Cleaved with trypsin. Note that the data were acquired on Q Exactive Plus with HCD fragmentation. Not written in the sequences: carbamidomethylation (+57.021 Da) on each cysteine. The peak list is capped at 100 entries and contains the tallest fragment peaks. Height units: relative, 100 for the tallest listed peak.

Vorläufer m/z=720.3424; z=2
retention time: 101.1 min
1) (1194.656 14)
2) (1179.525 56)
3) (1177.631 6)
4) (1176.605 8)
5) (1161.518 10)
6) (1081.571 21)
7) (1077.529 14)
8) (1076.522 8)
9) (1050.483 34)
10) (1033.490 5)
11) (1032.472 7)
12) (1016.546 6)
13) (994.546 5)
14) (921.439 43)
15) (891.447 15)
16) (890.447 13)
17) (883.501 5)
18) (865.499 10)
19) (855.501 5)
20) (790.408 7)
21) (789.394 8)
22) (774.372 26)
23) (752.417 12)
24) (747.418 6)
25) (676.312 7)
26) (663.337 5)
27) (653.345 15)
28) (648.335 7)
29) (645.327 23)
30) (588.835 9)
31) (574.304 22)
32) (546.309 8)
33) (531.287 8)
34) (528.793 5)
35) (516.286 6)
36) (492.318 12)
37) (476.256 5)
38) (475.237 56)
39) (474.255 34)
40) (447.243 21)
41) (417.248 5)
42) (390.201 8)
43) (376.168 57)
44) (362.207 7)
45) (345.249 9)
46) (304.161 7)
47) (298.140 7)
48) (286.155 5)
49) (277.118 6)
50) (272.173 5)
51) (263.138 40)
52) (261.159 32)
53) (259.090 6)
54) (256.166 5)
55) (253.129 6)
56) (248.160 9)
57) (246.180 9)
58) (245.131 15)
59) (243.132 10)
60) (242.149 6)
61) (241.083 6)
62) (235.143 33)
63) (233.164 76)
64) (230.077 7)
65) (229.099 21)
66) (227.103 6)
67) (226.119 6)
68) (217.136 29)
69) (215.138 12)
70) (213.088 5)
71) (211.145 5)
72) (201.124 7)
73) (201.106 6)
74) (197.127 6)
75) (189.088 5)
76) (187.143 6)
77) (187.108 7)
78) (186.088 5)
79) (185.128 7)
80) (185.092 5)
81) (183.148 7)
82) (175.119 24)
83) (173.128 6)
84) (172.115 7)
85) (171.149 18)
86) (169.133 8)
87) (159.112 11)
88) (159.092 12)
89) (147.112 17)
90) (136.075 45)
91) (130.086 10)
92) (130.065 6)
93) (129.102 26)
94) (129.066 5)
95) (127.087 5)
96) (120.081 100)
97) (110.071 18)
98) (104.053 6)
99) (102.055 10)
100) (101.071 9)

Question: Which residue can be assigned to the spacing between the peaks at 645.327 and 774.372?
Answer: With a residue mass of 129.043, glutamate (E) matches the gap of 129.045.

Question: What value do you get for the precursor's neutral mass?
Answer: 1438.670 Da; that is (m/z − 1.00728) times 2.

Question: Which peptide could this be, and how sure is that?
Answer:
* FLEEFENNLER | very strong

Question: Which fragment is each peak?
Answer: immonium E 102.055, immonium F 120.081, y1+ 175.119, a2+ 233.164, b2+ 261.159, y2+ 304.161, a3+ 362.207, b3+ 390.201, y3+ 417.248, y4+ 531.287, y5+ 645.327, y6+ 774.372, y7+ 921.439, y8-H2O+ 1032.472, y8+ 1050.483, y9-H2O+ 1161.518, y9+ 1179.525

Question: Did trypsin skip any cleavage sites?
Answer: Zero missed sites.